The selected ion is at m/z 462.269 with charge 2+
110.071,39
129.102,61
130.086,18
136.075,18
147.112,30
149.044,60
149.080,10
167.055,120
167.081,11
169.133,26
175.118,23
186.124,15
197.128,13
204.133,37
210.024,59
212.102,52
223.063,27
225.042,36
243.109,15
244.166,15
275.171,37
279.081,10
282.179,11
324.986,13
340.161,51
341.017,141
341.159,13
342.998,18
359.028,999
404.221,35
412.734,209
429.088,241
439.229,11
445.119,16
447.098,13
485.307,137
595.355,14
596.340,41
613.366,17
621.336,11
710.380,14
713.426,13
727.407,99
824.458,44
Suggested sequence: VPNQPLAGK [99%]
Formula: C41H70N12O12; Backbone bonds with an ion: 7 of 8; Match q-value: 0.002
Marked peaks:
ion	m/z
y_8^2	412.734
y_5	485.307
y_7	727.407
y_1-H2O	129.102
PNQ internal	340.161
y_8	824.458
y_6-NH3	596.340
y_2	204.133
y_3	275.171
y_8-NH3^2	404.221
y_1	147.112
a_2	169.133
y_1-NH3	130.086
y_6	613.366
y_2-H2O	186.124
y_7-NH3	710.380
b_2	197.128
PNQPLA internal	621.336
b_4	439.229
PLA internal	282.179

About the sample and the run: The protein sample was treated with trypsin for digestion. Spectrometer: Q Exactive HF.